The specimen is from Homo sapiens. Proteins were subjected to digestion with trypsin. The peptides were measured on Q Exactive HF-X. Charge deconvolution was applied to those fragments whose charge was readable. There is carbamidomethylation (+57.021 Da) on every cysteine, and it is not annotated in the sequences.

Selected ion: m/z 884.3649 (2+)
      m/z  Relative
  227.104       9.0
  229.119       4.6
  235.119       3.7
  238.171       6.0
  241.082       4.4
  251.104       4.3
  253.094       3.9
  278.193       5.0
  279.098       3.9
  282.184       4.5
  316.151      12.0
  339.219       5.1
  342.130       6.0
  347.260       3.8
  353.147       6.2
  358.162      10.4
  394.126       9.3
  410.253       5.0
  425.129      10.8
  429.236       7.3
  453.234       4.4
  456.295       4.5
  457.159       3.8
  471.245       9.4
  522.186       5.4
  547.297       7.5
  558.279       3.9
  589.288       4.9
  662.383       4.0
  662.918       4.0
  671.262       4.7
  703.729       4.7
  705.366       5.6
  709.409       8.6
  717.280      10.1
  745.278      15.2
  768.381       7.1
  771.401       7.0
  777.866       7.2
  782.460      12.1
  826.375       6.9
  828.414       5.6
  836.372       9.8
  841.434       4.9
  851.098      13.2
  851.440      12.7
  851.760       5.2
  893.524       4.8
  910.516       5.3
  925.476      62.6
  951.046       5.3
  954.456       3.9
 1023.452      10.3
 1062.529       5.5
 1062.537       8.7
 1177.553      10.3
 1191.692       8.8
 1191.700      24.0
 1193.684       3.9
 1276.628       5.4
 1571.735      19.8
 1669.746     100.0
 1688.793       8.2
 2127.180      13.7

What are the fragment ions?
  925.48 y9-H3PO4
  745.28 b6
  1177.55 y11-H3PO4
  1023.45 y9
  717.28 a6
  394.13 b3
  777.87 y14-H3PO4^2
  771.40 y7-H3PO4
  828.41 y8-H3PO4
  1062.53 y10-H3PO4
  1276.63 y12-H3PO4
  589.29 y11-H3PO4^2
  456.30 y4-H3PO4
  251.10 a2
  279.10 b2

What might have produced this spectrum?
DYDVDHPGEADS(ph)VLR
Chance of being right: 0.99
Could also be: n/a